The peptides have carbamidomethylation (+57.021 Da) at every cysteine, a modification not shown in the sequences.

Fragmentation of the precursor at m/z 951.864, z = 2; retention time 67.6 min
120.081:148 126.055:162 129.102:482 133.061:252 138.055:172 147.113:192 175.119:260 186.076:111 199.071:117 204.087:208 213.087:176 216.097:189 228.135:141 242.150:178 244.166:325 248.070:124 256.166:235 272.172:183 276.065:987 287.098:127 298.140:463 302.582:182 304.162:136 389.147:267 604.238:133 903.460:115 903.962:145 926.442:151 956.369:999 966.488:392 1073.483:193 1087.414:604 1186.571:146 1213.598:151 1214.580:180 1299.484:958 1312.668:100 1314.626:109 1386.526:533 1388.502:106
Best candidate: DCLQSPDMPSCYNCR, probability 99%
Elemental formula: C74H115N23O28S4 | Explained intensity: 50% | Protein: Uncharacterized protein (GEV33_011683, A0A8J6HAA7) | Protein positions: 89-103 | Species: Tenebrio molitor | Observed mass: 1901.713 Da | Order taken from the database: D1-C2, P6-D7, P9-C14
Annotation:
120.081 148 unassigned
126.055 162 unassigned
129.102 482 unassigned
133.061 252 unassigned
138.055 172 unassigned
147.113 192 unassigned
175.119 260 y1
186.076 111 unassigned
199.071 117 unassigned
204.087 208 unassigned
213.087 176 internal PD
216.097 189 internal QS
228.135 141 unassigned
242.150 178 internal LQ
244.166 325 unassigned
248.070 124 a2
256.166 235 unassigned
272.172 183 unassigned
276.065 987 b2
287.098 127 unassigned
298.140 463 unassigned
302.582 182 unassigned
304.162 136 unassigned
389.147 267 b3
604.238 133 b5
903.460 115 unassigned
903.962 145 unassigned
926.442 151 unassigned
956.369 999 y7
966.488 392 unassigned
1073.483 193 unassigned
1087.414 604 y8
1186.571 146 unassigned
1213.598 151 unassigned
1214.580 180 unassigned
1299.484 958 y10
1312.668 100 unassigned
1314.626 109 unassigned
1386.526 533 y11
1388.502 106 unassigned

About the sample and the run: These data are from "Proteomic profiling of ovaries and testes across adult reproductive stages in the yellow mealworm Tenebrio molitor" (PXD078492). The sample comes from Tenebrio molitor. Sample conditions: material: ovary; time: 1 days post-eclosion. The protease here was trypsin. Setup: Q Exactive HF, HCD.